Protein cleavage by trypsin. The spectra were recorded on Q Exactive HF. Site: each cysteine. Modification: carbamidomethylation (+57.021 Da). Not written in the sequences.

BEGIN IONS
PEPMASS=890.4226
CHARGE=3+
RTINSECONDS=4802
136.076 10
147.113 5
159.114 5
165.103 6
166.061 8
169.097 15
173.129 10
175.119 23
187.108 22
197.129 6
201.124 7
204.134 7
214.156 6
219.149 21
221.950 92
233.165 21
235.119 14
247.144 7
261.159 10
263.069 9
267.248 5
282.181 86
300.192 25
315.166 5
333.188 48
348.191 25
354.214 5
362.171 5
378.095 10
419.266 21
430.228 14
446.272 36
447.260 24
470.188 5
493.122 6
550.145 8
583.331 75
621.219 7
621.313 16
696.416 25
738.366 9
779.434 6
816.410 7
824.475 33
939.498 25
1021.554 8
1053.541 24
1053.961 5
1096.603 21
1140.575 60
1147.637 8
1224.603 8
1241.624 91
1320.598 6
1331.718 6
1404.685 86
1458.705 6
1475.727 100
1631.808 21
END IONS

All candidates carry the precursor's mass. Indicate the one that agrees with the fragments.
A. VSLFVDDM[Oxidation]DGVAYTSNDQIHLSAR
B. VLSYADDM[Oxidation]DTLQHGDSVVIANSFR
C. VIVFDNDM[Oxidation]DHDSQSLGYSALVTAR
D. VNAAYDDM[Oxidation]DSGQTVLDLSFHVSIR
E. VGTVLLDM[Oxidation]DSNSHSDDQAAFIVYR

The answer is A.

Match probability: 99%
Ions assigned: 136.076 imm Y, 159.114 a2, 169.097 b2-H2O, 173.129 SL-CO internal, 175.119 y1, 187.108 b2, 201.124 SL internal, 219.149 FV-CO internal, 233.165 LF-CO internal, 247.144 FV internal, 261.159 LF internal, 263.069 DM[Oxidation] internal, 282.181 b3-H2O, 300.192 b3, 333.188 y3, 348.191 SLF internal, 362.171 FVD internal, 378.095 DDM[Oxidation] internal, 419.266 a4, 446.272 y4, 447.260 b4, 493.122 DDM[Oxidation]D internal, 583.331 y5, 621.313 y11++, 696.416 y6, 738.366 y13++, 816.410 y15++, 824.475 y7, 939.498 y8, 1053.541 y9, 1053.961 y19-NH3++, 1140.575 y10, 1224.603 y11-NH3, 1241.624 y11, 1404.685 y12, 1458.705 y13-NH3, 1475.727 y13, 1631.808 y15